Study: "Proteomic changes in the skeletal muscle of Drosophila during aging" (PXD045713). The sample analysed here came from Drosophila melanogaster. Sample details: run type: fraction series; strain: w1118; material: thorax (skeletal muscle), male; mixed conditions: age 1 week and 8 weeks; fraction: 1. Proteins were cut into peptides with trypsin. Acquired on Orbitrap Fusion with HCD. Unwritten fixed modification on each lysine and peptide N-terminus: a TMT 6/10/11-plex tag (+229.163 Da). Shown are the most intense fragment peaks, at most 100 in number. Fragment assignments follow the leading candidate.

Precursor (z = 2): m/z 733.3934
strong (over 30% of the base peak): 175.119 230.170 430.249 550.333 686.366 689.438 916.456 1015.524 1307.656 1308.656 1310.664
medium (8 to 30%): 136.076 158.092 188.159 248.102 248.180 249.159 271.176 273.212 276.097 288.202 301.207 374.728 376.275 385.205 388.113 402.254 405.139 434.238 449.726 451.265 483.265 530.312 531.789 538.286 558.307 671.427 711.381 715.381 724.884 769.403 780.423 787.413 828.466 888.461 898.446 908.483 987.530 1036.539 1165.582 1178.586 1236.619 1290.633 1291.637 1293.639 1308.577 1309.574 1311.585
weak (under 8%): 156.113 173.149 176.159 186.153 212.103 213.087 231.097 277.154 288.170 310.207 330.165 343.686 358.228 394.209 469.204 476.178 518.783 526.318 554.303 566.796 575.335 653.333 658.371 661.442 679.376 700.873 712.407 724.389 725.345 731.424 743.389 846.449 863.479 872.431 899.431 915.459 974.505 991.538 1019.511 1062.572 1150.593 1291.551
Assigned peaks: 136.076 [imm Y]; 158.092 [y_1-NH3]; 175.119 [y_1]; 213.087 [internal-TE-H2O]; 230.170 [whole tag]; 231.097 [internal-TE]; 249.159 [internal-YL-CO]; 271.176 [y_2-NH3]; 273.212 [a_1]; 277.154 [internal-YL]; 288.202 [y_2]; 301.207 [b_1]; 330.165 [internal-TEV]; 402.254 [a_2]; 430.249 [b_2]; 434.238 [y_3-NH3]; 451.265 [y_3]; 530.312 [a_3]; 550.333 [y_4]; 558.307 [b_3]; 658.371 [a_4]; 679.376 [y_5]; 686.366 [b_4]; 724.389 [parent-H2O^2+]; 724.884 [parent-NH3^2+]; 769.403 [b_5-H2O]; 780.423 [y_6]; 787.413 [b_5]; 888.461 [a_6]; 898.446 [b_6-H2O]; 899.431 [b_6-NH3]; 908.483 [y_7]; 916.456 [b_6]; 987.530 [a_7]; 1015.524 [b_7]; 1019.511 [y_8-NH3]; 1036.539 [y_8]; 1150.593 [a_8]; 1165.582 [y_9]; 1178.586 [b_8]
Possible identities:
  AEQQTEVYLR	confident
PTMs: only the fixed ones | Monoisotopic mass: 1464.7775 Da | Intensity explained: 55% | Cleavages seen: 9 of 9